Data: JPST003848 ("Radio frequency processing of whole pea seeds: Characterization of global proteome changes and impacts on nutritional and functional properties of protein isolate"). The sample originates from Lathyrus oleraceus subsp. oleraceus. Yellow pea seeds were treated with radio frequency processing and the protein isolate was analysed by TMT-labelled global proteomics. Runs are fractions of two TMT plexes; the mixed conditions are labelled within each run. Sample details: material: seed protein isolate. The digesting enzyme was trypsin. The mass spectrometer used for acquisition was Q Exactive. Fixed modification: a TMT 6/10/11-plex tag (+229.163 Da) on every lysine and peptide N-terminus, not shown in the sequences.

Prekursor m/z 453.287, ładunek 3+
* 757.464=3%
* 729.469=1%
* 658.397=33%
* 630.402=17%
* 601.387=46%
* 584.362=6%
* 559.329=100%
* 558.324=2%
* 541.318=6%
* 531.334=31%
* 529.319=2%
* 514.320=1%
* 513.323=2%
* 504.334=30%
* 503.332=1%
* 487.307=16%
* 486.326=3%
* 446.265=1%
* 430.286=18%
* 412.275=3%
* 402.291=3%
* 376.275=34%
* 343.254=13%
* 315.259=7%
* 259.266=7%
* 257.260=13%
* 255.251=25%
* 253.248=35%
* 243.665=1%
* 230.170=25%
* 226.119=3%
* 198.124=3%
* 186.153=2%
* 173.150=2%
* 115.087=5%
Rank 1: LSEVVPQK 99%
Calculated mass: 1356.8382 Da | Backbone bonds with an ion: 7 of 7 | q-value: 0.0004 | Observed mass: 1356.839 Da | Order taken from the database: none
Interpreted peaks: 198.124 = internal PQ-CO; 226.119 = internal PQ; 230.170 = tag ion; 315.259 = a1; 343.254 = b1; 376.275 = y1; 402.291 = a2; 412.275 = b2-H2O; 430.286 = b2; 486.326 = y2-H2O; 487.307 = y2-NH3; 504.334 = y2; 531.334 = a3; 541.318 = b3-H2O; 559.329 = b3; 584.362 = y3-NH3; 601.387 = y3; 630.402 = a4; 658.397 = b4; 729.469 = a5; 757.464 = b5